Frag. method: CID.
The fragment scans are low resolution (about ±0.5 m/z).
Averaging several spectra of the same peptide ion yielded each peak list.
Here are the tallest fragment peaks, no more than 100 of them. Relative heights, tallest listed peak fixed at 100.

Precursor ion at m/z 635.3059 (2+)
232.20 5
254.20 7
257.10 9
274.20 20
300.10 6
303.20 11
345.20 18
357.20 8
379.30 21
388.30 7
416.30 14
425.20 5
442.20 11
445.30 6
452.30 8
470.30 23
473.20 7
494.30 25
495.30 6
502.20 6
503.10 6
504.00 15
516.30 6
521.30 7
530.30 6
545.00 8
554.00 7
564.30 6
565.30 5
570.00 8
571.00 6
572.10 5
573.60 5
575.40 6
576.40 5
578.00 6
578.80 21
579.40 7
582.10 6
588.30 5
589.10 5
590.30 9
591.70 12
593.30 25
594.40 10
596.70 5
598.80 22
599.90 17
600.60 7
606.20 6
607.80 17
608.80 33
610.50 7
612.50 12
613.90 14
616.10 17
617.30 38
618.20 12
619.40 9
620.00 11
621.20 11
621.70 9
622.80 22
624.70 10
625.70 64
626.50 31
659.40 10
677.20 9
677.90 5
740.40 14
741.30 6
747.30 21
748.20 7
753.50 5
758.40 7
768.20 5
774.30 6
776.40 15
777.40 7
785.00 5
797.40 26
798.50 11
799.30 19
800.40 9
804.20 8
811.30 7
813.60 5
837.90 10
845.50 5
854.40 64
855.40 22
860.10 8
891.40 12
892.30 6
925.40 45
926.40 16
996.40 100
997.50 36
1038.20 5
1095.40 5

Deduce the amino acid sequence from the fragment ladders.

The uncharged mass of the precursor at m/z 635.3059 (2+) is 1268.597 Da.

Reading from the C-terminal end, the y series starts at water plus a proton (19.018):
y2 232.20: +213.18 = a gap (could be G + R, or N + V, in either order)
y3 379.30: +147.10 = F
y4 494.30: +115.00 = D
y5 593.30: +99.00 = V
y6 740.40: +147.10 = F
y7 797.40: +57.00 = G
y8 854.40: +57.00 = G
y9 925.40: +71.00 = A
y10 996.40: +71.00 = A
From the final y ion to the full peptide (MH+): 273.20 = a gap (could be S + W, in either order)

b ions: N-terminus first, starting mass one proton (1.007):
b2 274.20: +273.19 = a gap (could be S + W, in either order)
b3 345.20: +71.00 = A
b4 416.30: +71.10 = A
b5 473.20: +56.90 = G
b6 530.30: +57.10 = G
b7 677.20: +146.90 = F
b8 776.40: +99.20 = V
b9 891.40: +115.00 = D
b11 1095.40: +204.00 = a gap (could be C + T, or F + G, or G + M(+15.99), in either order)
Gap between the last b ion and the whole peptide (MH+, less water): 156.19 = R

Joining the ladders at b 1095.40 and y 232.20: 56.99 = G

So far the sequence reads <gap 273.19>AAGGFVDFGR, with masses in place of the unread parts.

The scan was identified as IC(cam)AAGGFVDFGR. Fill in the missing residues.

273.19 = IC(cam) (calculated 273.115)
The peptide's calculated mass is 1268.597 Da.

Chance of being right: 99%
Fragment ions: y2 232.20; y3 379.30; y4 494.30; y5 593.30; y6 740.40; y7 797.40; y8 854.40; y9 925.40; y10 996.40; y11(2+) 578.80; b2 274.20; b3 345.20; b4 416.30; b5 473.20; b6 530.30; b7 677.20; b8 776.40; b9 891.40; b11 1095.40; b7-H2O 659.40; b8-H2O 758.40; a4 388.30; a5 445.30; y4 13C 495.30; y5 13C 594.40; y6 13C 741.30; b8 13C 777.40; y7 13C 798.50; y8 13C 855.40; b9 13C 892.30; y9 13C 926.40; y10 13C 997.50